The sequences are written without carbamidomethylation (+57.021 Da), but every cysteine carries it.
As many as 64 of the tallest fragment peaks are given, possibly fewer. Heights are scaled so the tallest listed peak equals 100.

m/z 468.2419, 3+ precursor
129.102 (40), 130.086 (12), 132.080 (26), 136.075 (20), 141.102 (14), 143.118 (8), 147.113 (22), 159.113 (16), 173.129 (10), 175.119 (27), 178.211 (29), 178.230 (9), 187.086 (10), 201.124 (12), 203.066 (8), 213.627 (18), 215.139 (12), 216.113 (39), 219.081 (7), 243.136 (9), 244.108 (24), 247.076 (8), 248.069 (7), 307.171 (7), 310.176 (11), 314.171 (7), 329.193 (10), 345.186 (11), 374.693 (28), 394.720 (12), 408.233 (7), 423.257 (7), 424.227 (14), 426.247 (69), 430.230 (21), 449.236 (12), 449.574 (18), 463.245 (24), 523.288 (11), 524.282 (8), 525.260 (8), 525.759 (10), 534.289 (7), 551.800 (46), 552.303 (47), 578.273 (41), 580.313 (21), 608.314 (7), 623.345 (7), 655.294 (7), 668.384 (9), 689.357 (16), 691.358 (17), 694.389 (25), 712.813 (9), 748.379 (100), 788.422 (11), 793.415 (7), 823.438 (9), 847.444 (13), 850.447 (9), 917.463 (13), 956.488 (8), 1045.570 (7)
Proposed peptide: GWK[+114.0429]EVHELYK
Match probability: 99%
Mods: a diglycine remnant of ubiquitin on K3
Calculated mass: 1401.7041 Da
Explained intensity: 31%
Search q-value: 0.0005
Source protein: RNA-binding protein RO60 (RO60, P10155)
Labelled peaks:
147.113 → y1+ +K
310.176 → y2+ +Y
423.257 → y3+ +L
552.303 → y4+ +E
689.357 → y5+ +H
345.186 → y5++
788.422 → y6+ +V
394.720 → y6++
917.463 → y7+ +E
580.313 → y8++ +K[+114.0429]
449.236 → y9+++ +W
244.108 → b2+ +GW
129.102 → y1-H2O+
130.086 → y1-NH3+
534.289 → y4-H2O+
216.113 → a2+
608.314 → K[+114.0429]EVH internal
136.075 → immonium Y
449.574 → y9+++ isotope

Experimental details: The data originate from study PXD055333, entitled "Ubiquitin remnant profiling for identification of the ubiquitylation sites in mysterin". The biological material was derived from Homo sapiens. Sample conditions: strain: HEK293T; material: cells; genotype: mysterin wild type overexpression; extract: K-ε-GG ubiquitin remnant peptide enrichment. Protein cleavage by trypsin. Data were collected with HCD fragmentation on Orbitrap Fusion Lumos.